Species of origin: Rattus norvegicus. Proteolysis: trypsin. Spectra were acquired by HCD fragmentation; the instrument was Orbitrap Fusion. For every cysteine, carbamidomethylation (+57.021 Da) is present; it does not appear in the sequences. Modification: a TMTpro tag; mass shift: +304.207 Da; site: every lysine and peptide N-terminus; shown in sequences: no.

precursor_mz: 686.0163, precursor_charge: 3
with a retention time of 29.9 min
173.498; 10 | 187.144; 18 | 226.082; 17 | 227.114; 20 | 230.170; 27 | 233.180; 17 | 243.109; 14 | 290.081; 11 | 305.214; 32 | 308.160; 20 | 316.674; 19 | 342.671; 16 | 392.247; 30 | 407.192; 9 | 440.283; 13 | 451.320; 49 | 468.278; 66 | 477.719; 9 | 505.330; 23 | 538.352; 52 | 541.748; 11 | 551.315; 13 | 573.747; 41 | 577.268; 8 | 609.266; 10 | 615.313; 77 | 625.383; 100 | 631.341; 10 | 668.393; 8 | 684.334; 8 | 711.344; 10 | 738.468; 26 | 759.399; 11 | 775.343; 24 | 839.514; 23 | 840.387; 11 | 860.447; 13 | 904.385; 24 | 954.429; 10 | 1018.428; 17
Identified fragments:
625.383 y3
615.313 b2
468.278 b1
538.352 y2
451.320 y1
305.214 cleaved tag
738.468 y4
775.343 b3
904.385 b4
839.514 y5
1018.428 b5
243.109 NQ internal
551.315 b2-CH4SO
440.283 a1
840.387 b4-CH4SO
290.081 CE internal
954.429 b5-CH4SO
711.344 b3-CH4SO
Call: YM[Oxidation]CENQATISSK
Certainty: firm
Runners-up: nothing close
Theoretical neutral mass: 2055.0262 Da | Precursor mass error: +0.4 ppm | Share of listed intensity explained: 62% | Backbone bonds with an ion: 10 of 11 | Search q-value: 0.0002 | Protein match: Albumin (Alb, P02770) | Organism: Rattus norvegicus | Stretches of unproven order: Q6-A7